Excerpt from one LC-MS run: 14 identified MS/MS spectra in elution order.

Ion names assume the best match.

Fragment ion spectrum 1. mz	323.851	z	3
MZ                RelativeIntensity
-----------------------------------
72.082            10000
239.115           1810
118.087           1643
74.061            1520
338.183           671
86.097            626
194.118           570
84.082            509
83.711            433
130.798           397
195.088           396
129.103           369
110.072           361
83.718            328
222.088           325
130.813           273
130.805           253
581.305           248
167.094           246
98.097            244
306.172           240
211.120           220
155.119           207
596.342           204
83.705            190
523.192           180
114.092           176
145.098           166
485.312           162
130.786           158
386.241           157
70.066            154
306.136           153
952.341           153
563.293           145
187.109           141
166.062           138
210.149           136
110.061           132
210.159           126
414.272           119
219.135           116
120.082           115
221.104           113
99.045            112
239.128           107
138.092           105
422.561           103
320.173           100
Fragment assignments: 72.08 is imm V, 74.06 is a1, 84.08 is imm K-17, 110.07 is imm H, 118.09 is y1, 211.12 is a2, 219.14 is y2, 221.10 is b2-18, 239.12 is b2, 320.17 is b3-18, 338.18 is b3, 563.29 is b5-18, 581.31 is b5
Plausible peptides: {"THVKDVATV": 0.99}

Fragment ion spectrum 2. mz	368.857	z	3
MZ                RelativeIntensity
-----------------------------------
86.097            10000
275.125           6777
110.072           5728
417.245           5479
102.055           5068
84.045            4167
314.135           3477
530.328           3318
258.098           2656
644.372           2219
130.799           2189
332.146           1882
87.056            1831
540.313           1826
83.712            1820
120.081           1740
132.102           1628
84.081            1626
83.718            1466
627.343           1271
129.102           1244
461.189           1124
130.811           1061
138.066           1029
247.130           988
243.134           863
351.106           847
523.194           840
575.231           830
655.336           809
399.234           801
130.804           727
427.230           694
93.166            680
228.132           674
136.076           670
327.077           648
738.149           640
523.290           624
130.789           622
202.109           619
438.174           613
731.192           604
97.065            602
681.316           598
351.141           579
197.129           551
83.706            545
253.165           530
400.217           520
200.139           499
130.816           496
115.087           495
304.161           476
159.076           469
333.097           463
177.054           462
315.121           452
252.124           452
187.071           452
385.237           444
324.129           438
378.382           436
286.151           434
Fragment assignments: 84.05 is imm E-18, 86.10 is imm L/I, 87.06 is imm N, 102.06 is imm E, 110.07 is imm H, 132.10 is y1, 138.07 is b2^2, 159.08 is int. GE-28, 187.07 is int. GE, 200.14 is int. NL-28, 228.13 is int. NL, 243.13 is y2-18, 247.13 is a2, 275.13 is b2, 286.15 is int. RE, 314.14 is b3-18, 324.13 is int. HGE, 332.15 is b3, 399.23 is y3-18, 400.22 is y3-17, 417.25 is y3, 438.17 is int. HGEN, 461.19 is b4, 530.33 is y4, 575.23 is b5, 627.34 is y5-17, 644.37 is y5
Plausible peptides: {"HHGENLREL": 0.99}

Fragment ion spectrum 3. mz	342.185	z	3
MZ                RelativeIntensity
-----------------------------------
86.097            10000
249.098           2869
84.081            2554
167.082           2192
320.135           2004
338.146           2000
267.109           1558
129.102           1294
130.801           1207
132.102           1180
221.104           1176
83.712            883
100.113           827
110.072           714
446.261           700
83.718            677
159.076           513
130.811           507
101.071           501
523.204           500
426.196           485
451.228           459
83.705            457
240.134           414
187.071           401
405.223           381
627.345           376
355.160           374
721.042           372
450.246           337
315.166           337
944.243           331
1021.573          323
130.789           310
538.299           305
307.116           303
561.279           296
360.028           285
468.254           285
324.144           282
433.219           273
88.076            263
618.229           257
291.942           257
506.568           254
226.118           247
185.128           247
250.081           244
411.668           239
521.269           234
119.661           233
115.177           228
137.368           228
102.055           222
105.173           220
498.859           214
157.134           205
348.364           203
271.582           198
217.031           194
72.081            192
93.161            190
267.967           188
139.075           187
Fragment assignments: 84.08 is imm K-17, 86.10 is imm L/I, 101.07 is imm Q, 102.06 is a1, 110.07 is imm H, 132.10 is y1, 159.08 is int. DA-28, 185.13 is y2-18, 187.07 is int. DA, 226.12 is b4^2, 249.10 is b2-18, 267.11 is b2, 315.17 is int. KDA, 320.14 is b3-18, 338.15 is b3, 433.22 is b4-18, 446.26 is y4, 450.25 is int. HALQ, 451.23 is b4, 561.28 is b5-18
Plausible peptides: {"EHALQKDAL": 0.99}

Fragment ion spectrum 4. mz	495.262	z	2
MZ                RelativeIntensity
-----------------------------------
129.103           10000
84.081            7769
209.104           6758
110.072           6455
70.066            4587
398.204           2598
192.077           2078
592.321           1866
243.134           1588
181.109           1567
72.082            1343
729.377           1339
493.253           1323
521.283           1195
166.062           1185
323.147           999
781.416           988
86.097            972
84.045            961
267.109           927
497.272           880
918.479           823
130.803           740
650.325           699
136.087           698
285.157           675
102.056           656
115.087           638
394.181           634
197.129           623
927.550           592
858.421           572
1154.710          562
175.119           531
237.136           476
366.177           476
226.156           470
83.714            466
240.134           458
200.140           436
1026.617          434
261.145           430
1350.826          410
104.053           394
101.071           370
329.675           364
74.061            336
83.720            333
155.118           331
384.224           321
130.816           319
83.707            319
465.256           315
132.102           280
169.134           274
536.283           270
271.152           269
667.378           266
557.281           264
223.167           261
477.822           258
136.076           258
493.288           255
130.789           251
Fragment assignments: 72.08 is imm V, 84.05 is imm E-18, 86.10 is imm L/I, 102.06 is imm E, 110.07 is imm H, 132.10 is y1, 181.11 is a2, 209.10 is b2, 237.14 is int. VH, 240.13 is y4-18^2, 243.13 is y2-18, 261.15 is y2, 267.11 is int. HE, 285.16 is int. NAV, 323.15 is b3, 366.18 is int. VHE, 384.22 is int. NAVV, 394.18 is b4, 398.20 is y3, 465.26 is a5, 493.25 is b5, 497.27 is y4, 592.32 is b6, 667.38 is y6, 729.38 is b7, 781.42 is y7, 858.42 is b8, 918.48 is y8
Plausible peptides: {"AHNAVVHEL": 0.99}

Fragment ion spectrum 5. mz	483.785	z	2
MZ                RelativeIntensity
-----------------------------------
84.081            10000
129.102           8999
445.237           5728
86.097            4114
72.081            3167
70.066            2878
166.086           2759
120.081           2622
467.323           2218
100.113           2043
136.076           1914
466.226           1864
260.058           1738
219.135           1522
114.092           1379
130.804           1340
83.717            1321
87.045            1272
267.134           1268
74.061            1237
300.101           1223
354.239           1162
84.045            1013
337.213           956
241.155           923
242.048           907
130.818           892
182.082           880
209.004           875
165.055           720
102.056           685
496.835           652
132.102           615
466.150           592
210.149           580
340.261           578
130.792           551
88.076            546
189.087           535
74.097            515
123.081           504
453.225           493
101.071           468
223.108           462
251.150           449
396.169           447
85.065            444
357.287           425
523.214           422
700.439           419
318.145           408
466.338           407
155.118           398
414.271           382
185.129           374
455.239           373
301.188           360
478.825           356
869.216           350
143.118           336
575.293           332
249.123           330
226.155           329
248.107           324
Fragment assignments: 74.06 is imm T, 84.08 is imm K-17, 86.10 is imm L/I, 120.08 is imm F, 166.09 is y1, 249.12 is y2-18, 267.13 is y2, 301.19 is b3, 700.44 is b7
Plausible peptides: {"KTAKLASTF": 0.90}

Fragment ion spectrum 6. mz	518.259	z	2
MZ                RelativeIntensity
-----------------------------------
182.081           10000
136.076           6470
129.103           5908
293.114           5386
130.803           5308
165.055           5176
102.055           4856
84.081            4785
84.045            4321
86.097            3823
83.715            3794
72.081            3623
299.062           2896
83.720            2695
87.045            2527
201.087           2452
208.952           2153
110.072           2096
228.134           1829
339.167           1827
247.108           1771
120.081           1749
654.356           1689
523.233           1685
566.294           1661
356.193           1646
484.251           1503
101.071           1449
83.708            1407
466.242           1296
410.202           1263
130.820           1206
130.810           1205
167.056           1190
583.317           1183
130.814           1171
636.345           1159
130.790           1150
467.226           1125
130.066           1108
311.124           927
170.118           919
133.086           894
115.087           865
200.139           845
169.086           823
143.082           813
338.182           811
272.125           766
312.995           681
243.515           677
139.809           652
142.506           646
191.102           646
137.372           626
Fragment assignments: 72.08 is imm V, 84.05 is imm E-18, 101.07 is a1, 102.06 is imm E, 136.08 is imm Y, 182.08 is y1, 200.14 is a2, 228.13 is b2, 272.13 is int. AAE, 293.11 is y2-18, 311.12 is y2, 338.18 is b3-18, 339.17 is b3-17, 356.19 is b3, 466.24 is b4-18, 467.23 is b4-17, 484.25 is b4, 566.29 is b5-17, 583.32 is b5, 636.35 is b6-18, 654.36 is b6
Plausible peptides: {"QVQQVAAEY": 0.99}

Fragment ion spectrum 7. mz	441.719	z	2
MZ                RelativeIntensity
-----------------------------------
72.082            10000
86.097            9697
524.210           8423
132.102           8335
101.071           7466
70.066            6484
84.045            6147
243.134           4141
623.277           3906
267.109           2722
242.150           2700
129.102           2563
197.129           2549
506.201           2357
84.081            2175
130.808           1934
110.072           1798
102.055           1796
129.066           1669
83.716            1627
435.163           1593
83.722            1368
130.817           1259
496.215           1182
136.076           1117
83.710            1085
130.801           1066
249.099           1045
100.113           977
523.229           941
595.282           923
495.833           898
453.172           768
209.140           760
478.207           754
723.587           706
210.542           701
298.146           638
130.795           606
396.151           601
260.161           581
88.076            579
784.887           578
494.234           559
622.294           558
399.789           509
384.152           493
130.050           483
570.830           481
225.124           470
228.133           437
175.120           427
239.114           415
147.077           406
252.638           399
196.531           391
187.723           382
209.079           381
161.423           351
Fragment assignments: 72.08 is imm V, 84.05 is imm E-18, 86.10 is imm L/I, 101.07 is imm Q, 102.06 is a1, 110.07 is imm H, 129.07 is int. GA, 132.10 is y1, 228.13 is int. VQ, 239.11 is a2, 242.15 is y2-18, 243.13 is y2-17, 249.10 is b2-18, 260.16 is y2, 267.11 is b2, 396.15 is b3, 435.16 is b4-18, 453.17 is b4, 496.22 is a5, 506.20 is b5-18, 524.21 is b5, 595.28 is a6, 623.28 is b6
Plausible peptides: {"EHEGAVQL": 0.99}

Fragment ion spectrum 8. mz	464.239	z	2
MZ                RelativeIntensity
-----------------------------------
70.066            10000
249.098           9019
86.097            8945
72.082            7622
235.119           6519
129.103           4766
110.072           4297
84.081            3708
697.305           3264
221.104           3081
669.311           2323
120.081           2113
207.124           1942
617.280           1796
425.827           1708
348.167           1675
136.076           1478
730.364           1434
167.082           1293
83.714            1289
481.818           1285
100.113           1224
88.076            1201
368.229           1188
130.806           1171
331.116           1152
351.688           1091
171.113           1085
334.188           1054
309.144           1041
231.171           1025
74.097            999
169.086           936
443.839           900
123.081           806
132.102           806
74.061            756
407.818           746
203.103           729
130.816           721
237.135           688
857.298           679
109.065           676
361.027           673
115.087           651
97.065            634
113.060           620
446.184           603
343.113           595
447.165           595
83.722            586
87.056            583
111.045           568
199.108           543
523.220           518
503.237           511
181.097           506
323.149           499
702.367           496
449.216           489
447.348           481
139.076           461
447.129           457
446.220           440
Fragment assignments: 70.07 is imm P, 72.08 is imm V, 86.10 is imm L/I, 110.07 is imm H, 132.10 is y1, 207.12 is int. PH-28, 221.10 is a2, 231.17 is y2, 235.12 is int. PH, 237.14 is int. HV, 249.10 is b2, 334.19 is int. PHV, 348.17 is b3, 368.23 is y3, 449.22 is int. HVDP, 669.31 is a6, 697.31 is b6
Plausible peptides: {"[Gln->pyro-Glu]-QHVDPHVL": 0.90}

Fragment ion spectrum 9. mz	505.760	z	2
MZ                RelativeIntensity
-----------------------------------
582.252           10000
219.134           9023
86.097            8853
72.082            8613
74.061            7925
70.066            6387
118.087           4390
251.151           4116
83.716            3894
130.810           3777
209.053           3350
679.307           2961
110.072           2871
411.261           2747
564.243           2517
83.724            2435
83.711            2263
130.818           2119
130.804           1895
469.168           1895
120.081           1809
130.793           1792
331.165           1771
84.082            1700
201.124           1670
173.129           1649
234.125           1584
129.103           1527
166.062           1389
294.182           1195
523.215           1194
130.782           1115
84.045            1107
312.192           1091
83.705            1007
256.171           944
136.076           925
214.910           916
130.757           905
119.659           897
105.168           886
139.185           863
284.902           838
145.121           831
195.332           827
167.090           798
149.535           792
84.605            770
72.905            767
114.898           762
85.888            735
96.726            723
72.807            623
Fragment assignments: 70.07 is imm P, 72.08 is imm V, 74.06 is imm T, 84.05 is imm E-18, 86.10 is imm L/I, 110.07 is imm H, 118.09 is y1, 201.12 is y2-18, 219.13 is y2, 251.15 is b2, 294.18 is int. PLT-18, 312.19 is int. PLT, 411.26 is y4-18, 469.17 is int. HSED, 564.24 is b5-18, 582.25 is b5, 679.31 is b6
Plausible peptides: {"IHSEDPLTV": 0.99}

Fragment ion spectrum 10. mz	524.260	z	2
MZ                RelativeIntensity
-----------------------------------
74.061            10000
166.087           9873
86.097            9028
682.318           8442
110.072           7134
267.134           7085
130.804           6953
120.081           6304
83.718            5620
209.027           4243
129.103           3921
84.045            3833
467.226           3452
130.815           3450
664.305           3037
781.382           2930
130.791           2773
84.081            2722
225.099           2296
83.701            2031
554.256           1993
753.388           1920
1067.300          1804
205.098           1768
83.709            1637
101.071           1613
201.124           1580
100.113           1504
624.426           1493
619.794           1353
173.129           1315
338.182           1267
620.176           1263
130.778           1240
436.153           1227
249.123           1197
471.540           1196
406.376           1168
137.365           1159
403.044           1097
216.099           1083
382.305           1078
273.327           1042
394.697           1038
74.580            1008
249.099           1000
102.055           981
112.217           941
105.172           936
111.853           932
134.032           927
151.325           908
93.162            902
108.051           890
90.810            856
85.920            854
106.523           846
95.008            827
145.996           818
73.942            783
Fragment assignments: 74.06 is imm T, 84.05 is imm E-18, 86.10 is imm L/I, 101.07 is imm Q, 102.06 is imm E, 110.07 is imm H, 120.08 is imm F, 166.09 is y1, 173.13 is int. SL-28, 201.12 is int. SL, 216.10 is int. SQ, 225.10 is b2, 249.12 is y2-18, 267.13 is y2, 338.18 is b3, 467.23 is b4, 554.26 is b5, 664.31 is b6-18, 682.32 is b6, 753.39 is a7, 781.38 is b7
Plausible peptides: {"HSLESQVTF": 0.99}

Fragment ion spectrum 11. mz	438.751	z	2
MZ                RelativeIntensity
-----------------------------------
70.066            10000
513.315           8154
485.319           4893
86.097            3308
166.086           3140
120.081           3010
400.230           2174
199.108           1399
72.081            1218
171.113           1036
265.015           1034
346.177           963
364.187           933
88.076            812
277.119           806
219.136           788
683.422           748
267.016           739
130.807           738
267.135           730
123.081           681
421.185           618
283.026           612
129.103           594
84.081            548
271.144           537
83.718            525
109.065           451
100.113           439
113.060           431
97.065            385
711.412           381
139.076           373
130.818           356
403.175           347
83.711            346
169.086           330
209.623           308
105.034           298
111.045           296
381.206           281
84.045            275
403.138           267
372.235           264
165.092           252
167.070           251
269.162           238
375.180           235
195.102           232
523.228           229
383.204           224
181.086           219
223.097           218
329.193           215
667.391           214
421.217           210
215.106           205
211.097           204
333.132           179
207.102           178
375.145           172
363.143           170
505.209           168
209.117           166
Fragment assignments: 70.07 is imm P, 86.10 is imm L/I, 120.08 is imm F, 166.09 is y1, 171.11 is int. PT-28, 199.11 is int. PT, 267.14 is y2, 329.19 is b3, 346.18 is y3-18, 364.19 is y3, 372.24 is a4, 383.20 is b4-17, 400.23 is b4, 485.32 is a5, 513.32 is b5, 683.42 is a7, 711.41 is b7
Plausible peptides: {"RTAALPTF": 0.99}

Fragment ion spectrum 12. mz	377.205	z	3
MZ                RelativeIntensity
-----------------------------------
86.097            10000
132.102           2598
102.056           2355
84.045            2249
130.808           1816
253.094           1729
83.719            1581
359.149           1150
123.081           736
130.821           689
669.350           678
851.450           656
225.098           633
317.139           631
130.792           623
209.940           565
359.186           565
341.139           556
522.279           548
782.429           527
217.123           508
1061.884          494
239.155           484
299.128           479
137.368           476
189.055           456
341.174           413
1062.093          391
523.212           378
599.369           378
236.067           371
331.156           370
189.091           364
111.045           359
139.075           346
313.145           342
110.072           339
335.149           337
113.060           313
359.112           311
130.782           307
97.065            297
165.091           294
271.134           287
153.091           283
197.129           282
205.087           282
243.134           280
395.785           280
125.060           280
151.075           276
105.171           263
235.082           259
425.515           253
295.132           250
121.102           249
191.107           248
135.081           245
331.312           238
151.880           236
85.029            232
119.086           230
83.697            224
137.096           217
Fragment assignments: 84.05 is imm E-18, 86.10 is imm L/I, 102.06 is imm E, 110.07 is imm H, 132.10 is y1, 225.10 is a2, 235.08 is b2-18, 243.13 is y2-18, 253.09 is b2, 522.28 is b4, 669.35 is b5, 782.43 is b6, 851.45 is b7-18
Plausible peptides: {"DHIRFISEL": 0.99}

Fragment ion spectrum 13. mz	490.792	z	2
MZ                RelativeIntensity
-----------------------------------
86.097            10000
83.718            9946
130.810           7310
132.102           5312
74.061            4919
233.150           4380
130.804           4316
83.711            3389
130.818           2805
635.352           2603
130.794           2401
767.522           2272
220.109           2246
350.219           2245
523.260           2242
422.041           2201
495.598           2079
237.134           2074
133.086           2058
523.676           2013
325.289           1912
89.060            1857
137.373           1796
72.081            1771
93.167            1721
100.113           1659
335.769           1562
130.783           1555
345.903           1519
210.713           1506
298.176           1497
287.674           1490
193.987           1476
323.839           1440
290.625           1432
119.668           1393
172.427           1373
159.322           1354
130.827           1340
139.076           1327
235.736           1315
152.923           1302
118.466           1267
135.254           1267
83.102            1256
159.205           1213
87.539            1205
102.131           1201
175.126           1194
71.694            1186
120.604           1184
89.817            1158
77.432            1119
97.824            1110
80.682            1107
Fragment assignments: 72.08 is imm V, 74.06 is imm T, 86.10 is imm L/I, 132.10 is y1, 233.15 is y2, 237.13 is b2, 350.22 is b3, 635.35 is b6
Plausible peptides: {"VHILDGLTL": 0.99}

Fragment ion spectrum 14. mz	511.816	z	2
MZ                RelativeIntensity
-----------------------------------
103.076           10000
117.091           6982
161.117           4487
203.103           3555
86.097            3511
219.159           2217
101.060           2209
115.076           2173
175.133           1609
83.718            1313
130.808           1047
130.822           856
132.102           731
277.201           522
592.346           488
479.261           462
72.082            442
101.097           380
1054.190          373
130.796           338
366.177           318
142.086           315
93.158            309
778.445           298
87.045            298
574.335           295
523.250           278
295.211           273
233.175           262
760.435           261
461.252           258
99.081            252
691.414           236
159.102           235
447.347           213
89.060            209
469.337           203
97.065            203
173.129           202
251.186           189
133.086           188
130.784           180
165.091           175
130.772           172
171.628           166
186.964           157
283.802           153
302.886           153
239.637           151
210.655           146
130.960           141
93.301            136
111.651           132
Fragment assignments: 72.08 is imm V, 86.10 is imm L/I, 132.10 is y1, 366.18 is b3, 461.25 is b4-18, 479.26 is b4, 574.34 is b5-18, 592.35 is b5, 691.41 is b6, 760.44 is b7-18, 778.45 is b7
Plausible peptides: {"EHVLLVSIL": 0.90}

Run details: The biological material was derived from Homo sapiens. Conditions of this sample: material: leukemic blasts; clinical group: acute myeloid leukemia; extract: MHC class I peptides. Which protease was used? None; the peptides were measured undigested. Instrument used: Q Exactive HF.